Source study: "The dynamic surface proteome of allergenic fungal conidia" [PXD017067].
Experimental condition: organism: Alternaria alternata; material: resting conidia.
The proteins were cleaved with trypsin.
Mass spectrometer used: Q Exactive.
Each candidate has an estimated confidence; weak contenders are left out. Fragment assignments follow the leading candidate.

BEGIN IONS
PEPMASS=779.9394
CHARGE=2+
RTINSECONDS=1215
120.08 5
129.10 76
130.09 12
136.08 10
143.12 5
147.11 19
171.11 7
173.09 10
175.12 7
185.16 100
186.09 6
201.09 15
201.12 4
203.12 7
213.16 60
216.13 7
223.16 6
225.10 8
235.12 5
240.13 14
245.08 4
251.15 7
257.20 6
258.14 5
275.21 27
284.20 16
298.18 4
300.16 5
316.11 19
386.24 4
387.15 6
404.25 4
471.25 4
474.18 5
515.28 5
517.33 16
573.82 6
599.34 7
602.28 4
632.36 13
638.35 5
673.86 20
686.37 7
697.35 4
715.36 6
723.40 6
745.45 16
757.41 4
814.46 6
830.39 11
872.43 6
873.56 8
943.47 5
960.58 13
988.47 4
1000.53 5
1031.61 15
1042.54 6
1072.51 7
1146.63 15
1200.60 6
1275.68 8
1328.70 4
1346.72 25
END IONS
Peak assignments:
m/z 129.10: y1-H2O
m/z 130.09: y1-NH3
m/z 143.12: internal VA-CO
m/z 147.11: y1
m/z 171.11: internal VA
m/z 173.09: internal AE-CO
m/z 185.16: a2
m/z 201.09: internal AE
m/z 213.16: b2
m/z 216.13: internal SK
m/z 240.13: internal EK-H2O
m/z 245.08: internal ED
m/z 257.20: y2-H2O
m/z 258.14: internal EK
m/z 275.21: y2
m/z 284.20: b3
m/z 300.16: internal VAE
m/z 316.11: internal AED
m/z 386.24: y3-H2O
m/z 387.15: internal AEDA
m/z 404.25: y3
m/z 471.25: internal LDLE
m/z 517.33: y4
m/z 573.82: y10++
m/z 632.36: y5
m/z 638.35: y11++
m/z 673.86: y12++
m/z 723.40: y13++
m/z 745.45: y6
m/z 960.58: y8
m/z 1031.61: y9
m/z 1042.54: b10
m/z 1146.63: y10
m/z 1275.68: y11
m/z 1328.70: y12-H2O
m/z 1346.72: y12
Call: LVAEDASKLDLEKK
Confidence: 0.99
PTMs: none
Formula: C68H119N17O24
Precursor error: +1.8 ppm
Backbone bonds with an ion: 12 of 13
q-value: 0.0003
Observed mass: 1557.864 Da